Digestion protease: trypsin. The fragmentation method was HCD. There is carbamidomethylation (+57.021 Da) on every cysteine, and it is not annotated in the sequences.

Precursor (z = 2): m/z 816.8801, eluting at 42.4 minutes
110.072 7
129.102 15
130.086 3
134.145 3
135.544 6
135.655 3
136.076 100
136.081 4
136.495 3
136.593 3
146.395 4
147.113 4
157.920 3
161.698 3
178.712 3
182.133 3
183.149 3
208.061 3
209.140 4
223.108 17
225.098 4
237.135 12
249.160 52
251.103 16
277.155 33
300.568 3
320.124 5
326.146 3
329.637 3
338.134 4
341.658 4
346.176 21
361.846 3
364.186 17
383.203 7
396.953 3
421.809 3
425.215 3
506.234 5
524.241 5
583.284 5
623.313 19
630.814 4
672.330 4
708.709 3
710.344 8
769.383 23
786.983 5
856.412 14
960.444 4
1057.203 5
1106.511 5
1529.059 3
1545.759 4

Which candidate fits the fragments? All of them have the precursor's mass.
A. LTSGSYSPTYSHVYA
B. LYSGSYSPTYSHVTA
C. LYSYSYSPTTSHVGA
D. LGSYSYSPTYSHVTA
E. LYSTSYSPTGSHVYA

LYSYSYSPTTSHVGA (C).

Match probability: 0.99
Peak identities:
110.072: H immonium
136.076: Y immonium
209.140: int(HV-28)
223.108: int(YS-28)
225.098: int(SH)
237.135: int(HV)
249.160: a2
251.103: int(YS)
277.155: b2
320.124: int(SYS-18)
326.146: int(TSH)
338.134: int(SYS)
346.176: b3-18
364.186: b3
383.203: y4
425.215: int(TSHV)
623.313: int(PTTSHV)
672.330: y7
769.383: y8
856.412: y9
1106.511: y11